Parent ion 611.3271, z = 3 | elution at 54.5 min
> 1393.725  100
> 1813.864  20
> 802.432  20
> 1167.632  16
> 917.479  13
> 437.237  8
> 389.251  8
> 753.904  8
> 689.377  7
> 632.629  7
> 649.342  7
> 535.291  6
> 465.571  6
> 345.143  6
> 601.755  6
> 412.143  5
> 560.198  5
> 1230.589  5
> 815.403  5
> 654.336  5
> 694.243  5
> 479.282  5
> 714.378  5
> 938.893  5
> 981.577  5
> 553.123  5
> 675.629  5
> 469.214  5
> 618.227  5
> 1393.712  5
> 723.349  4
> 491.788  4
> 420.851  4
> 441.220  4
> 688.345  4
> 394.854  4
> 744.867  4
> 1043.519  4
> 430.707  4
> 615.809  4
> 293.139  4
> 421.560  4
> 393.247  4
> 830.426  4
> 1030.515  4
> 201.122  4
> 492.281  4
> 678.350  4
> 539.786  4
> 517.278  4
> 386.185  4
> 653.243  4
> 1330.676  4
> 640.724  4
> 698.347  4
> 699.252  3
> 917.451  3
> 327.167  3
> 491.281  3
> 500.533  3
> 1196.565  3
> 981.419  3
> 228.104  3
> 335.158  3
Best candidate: EVPIPEHIDIYHLTR
How sure: 99%
PTMs: none; Chemical formula: C84H130N22O24; Mass error: -1.8 ppm; Cleavages seen: 8 of 14; Protein: ATP-binding cassette sub-family F member 2 (ABCF2, Q9UG63); Measured neutral mass: 1830.959 Da
Peak identities:
201.122 → a2
389.251 → y3
437.237 → internal PIPE
535.291 → y13^3+
689.377 → y5
753.904 → y12^2+
802.432 → y13^2+
917.479 → y7
1030.515 → b9
1167.632 → y9
1393.725 → y11

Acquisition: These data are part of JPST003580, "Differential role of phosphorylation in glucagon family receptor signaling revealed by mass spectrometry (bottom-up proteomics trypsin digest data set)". Biological source: Homo sapiens. Recorded for this sample: strain: FreeStyle 293-F; material: cells; treatment: biotinylated GCGR agonist; dose: 1 µM; time: 10 min. Digestion of the proteins employed trypsin.